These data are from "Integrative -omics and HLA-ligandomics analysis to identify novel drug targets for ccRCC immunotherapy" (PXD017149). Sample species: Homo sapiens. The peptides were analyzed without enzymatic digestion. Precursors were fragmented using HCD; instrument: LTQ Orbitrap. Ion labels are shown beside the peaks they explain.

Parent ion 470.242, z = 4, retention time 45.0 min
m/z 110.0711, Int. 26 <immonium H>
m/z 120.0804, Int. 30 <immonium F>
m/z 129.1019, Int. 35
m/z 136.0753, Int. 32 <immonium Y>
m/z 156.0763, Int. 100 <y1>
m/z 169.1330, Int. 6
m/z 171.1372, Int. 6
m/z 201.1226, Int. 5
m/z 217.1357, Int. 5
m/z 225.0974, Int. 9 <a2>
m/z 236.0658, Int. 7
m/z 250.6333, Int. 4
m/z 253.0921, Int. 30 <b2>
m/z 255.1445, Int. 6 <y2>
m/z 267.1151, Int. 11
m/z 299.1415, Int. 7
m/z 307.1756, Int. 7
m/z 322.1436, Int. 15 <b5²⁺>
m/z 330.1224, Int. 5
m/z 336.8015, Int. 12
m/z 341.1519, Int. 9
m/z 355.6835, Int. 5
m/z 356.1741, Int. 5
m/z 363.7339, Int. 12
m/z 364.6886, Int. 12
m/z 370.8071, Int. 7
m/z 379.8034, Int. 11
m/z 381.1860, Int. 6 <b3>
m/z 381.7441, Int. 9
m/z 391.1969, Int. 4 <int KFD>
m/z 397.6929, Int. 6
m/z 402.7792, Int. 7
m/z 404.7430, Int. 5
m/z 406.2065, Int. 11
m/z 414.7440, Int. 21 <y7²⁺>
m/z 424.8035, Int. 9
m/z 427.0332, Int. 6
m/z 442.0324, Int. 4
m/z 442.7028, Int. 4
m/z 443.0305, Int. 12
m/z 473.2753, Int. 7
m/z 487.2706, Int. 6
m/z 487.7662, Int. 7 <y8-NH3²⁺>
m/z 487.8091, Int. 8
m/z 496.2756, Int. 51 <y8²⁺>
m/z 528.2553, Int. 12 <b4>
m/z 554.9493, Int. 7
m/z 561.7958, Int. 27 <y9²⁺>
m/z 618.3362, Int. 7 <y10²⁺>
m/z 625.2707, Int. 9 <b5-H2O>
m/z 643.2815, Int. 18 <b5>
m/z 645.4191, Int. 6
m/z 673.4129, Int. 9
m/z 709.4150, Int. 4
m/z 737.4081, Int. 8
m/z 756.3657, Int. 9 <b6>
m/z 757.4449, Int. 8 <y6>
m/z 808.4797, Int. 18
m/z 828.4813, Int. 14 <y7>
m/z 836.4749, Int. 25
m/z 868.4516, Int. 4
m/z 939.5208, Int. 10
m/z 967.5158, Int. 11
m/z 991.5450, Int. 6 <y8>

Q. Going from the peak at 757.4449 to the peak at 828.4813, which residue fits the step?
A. Observed difference: 71.0364. Matching residue: alanine (A). Residue mass: 71.0371.

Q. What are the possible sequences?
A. DHKFDLMYAKRAFVH
Probability: 99%

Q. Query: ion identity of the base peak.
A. You are looking at y1 at m/z 156.0763, which corresponds to the last residue (H), charge 1+.

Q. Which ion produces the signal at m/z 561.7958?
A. The signal at m/z 561.7958 corresponds to y9²⁺, namely the last 9 residues (MYAKRAFVH), charge 2+.

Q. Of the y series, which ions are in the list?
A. y1, y2, y6, y7, y8, y9 and y10.